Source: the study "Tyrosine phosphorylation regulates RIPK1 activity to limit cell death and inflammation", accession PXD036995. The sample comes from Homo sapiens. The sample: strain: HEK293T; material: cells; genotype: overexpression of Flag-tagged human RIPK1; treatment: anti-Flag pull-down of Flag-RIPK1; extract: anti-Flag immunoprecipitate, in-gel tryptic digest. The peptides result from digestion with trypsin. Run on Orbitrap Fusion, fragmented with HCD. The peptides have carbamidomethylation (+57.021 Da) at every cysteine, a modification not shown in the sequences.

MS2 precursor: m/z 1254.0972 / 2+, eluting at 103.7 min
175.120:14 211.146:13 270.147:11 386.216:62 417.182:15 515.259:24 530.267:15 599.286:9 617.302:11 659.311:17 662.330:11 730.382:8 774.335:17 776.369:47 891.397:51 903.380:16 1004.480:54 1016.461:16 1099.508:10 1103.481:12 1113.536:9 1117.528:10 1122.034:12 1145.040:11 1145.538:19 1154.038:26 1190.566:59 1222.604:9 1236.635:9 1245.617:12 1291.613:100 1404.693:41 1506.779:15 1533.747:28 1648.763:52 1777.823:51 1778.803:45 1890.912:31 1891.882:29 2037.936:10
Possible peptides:
- ISPATM[Oxidation]LEDEITWLDNFEPNR: confident
PTMs: oxidation on M6 | Calculated monoisotopic mass: 2506.1686 Da | Bonds covered: 16 of 20 | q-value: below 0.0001 | From protein: Ubiquitin carboxyl-terminal hydrolase 24 (USP24, Q9UPU5) | Location: 1532-1552
Peak annotations:
- 1291.613: y10
- 386.216: y3
- 1190.566: y9
- 1004.480: y8
- 1648.763: y13
- 1777.823: y14
- 891.397: y7
- 776.369: y6
- 1404.693: y11
- 1890.912: y15
- 1533.747: y12
- 1154.038: y19++
- 515.259: y4
- 1145.538: y19-NH3++
- 659.311: internal PATM[Oxidation]LE
- 530.267: internal PATM[Oxidation]L
- 417.182: internal PATM[Oxidation]
- 175.120: y1
- 1122.034: y19-CH4SO++
- 1103.481: b10
- 617.302: b6
- 270.147: internal PAT
- 1145.040: y19-H2O++
- 662.330: y5
- 2037.936: y16
- 599.286: b6-H2O
- 730.382: b7